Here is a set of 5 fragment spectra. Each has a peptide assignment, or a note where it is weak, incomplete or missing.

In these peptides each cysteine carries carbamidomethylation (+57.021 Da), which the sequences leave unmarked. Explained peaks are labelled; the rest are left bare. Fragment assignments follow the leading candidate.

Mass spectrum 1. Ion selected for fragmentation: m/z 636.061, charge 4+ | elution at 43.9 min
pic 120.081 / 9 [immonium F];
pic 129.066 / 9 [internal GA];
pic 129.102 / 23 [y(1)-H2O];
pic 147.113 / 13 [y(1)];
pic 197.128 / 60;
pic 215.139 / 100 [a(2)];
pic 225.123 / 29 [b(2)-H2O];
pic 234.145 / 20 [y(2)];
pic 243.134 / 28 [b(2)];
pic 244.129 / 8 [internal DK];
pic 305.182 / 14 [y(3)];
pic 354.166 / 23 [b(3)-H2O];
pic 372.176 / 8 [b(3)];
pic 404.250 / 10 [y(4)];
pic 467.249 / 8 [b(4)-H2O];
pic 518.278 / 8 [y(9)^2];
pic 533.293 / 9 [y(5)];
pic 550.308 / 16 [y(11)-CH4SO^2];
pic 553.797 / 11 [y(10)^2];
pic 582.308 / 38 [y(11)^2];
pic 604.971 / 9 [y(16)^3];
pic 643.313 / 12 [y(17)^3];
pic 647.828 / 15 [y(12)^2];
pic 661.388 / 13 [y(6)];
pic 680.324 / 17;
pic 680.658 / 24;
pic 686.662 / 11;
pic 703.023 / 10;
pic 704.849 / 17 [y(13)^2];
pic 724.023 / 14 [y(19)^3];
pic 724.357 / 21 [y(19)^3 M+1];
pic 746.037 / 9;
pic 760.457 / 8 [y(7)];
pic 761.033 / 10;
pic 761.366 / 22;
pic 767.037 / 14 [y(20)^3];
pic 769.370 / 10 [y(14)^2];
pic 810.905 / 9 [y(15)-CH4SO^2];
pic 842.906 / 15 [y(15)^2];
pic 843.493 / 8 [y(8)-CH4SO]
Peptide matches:
- EIELEDKFENMGAQM[+15.9949]VKEVASK	0.99
Intensity explained: 77%; From protein: Chaperonin GroEL (groEL, P0A6F7); Position in protein: 59-80; Observed mass: 2540.215 Da

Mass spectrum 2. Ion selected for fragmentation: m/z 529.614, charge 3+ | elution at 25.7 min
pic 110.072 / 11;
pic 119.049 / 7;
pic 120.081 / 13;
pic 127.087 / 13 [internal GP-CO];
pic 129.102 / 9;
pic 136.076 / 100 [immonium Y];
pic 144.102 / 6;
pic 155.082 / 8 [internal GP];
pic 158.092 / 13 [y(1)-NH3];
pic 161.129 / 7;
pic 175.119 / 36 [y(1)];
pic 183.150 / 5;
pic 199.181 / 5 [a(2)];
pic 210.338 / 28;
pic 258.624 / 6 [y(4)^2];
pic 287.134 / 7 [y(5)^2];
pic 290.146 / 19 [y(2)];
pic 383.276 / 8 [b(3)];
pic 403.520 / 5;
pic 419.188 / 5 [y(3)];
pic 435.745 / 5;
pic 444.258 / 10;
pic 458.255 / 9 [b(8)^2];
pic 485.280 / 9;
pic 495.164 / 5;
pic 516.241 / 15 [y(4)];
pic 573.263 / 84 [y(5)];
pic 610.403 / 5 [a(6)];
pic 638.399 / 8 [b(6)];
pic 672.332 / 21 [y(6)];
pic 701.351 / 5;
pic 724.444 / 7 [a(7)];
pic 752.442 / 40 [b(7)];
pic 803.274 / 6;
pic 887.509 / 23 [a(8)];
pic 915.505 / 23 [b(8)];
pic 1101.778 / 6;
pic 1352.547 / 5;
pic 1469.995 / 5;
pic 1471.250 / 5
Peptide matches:
- IIRPSANYVGPEDR	0.99
Intensity explained: 75%; From protein: 2-methylcitrate synthase (prpC, P31660); Position in protein: 367-380; Observed mass: 1585.820 Da

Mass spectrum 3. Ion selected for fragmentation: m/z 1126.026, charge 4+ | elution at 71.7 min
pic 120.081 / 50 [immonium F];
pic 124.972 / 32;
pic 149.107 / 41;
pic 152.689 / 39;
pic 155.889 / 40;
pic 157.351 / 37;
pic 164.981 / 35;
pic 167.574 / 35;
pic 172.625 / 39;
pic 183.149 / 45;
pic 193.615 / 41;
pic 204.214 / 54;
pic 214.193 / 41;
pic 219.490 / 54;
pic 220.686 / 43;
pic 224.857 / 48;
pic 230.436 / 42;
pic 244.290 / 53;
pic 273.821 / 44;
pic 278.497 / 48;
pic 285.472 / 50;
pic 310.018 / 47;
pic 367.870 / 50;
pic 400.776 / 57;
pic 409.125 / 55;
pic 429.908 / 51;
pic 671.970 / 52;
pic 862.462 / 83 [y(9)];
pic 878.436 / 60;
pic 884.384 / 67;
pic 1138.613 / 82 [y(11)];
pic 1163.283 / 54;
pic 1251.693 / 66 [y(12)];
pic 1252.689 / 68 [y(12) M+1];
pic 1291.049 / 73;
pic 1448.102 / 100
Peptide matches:
- DLWWHDQVEQASDQHQAEEMNAEDPLFILYTSGSTGKPK	0.60
- another sequence or form	0.40
Observed mass: 4500.075 Da

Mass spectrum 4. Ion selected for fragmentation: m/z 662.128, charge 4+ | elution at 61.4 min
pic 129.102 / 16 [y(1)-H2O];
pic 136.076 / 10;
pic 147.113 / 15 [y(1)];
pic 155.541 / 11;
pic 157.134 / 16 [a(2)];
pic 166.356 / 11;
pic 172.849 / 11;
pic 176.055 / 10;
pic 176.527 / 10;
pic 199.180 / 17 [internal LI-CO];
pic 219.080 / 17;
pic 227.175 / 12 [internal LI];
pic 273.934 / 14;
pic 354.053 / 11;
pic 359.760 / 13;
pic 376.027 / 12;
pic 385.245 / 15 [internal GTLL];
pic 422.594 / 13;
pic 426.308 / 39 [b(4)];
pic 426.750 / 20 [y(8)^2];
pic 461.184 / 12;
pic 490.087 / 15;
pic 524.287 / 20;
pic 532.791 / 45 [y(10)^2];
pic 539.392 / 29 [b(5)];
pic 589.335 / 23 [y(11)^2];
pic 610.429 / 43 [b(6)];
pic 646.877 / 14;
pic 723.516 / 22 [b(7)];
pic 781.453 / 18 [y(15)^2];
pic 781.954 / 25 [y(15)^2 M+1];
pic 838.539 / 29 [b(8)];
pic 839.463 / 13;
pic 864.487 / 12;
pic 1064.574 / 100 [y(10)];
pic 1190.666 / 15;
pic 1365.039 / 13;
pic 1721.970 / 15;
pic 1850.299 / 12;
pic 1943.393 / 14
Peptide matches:
- AIKLIAIDMDGTLLLPDHTISPAVK	0.90
Intensity explained: 62%; From protein: Sugar phosphatase YidA (yidA, P0A8Y5); Position in protein: 2-26; Observed mass: 2644.483 Da

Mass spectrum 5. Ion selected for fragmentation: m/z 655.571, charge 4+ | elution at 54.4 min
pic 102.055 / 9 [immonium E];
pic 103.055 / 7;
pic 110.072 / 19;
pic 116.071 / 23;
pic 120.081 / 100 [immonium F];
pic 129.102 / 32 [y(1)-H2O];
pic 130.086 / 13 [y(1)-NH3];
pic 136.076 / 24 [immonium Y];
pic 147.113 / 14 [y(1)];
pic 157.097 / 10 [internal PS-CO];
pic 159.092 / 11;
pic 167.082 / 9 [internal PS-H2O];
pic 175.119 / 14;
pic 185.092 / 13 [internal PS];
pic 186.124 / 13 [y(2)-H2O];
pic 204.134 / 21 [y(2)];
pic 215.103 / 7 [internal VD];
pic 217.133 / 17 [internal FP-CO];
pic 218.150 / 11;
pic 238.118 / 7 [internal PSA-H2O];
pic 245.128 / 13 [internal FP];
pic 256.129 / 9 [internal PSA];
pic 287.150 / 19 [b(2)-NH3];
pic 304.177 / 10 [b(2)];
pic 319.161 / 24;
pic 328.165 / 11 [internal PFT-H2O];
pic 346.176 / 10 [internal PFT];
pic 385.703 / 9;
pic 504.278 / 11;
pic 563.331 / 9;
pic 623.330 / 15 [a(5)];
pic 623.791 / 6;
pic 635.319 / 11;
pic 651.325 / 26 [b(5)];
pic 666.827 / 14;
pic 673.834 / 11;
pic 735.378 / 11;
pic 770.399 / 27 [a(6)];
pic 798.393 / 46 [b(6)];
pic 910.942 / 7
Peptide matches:
- FRPSYFPFTEPSAEVDVM[+15.9949]GKNGK	0.60
- another sequence or form	0.40
Observed mass: 2618.255 Da

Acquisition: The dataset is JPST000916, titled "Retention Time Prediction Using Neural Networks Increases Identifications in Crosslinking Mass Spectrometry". The specimen is from Escherichia coli. The protease here was trypsin. Source instrument: Q Exactive.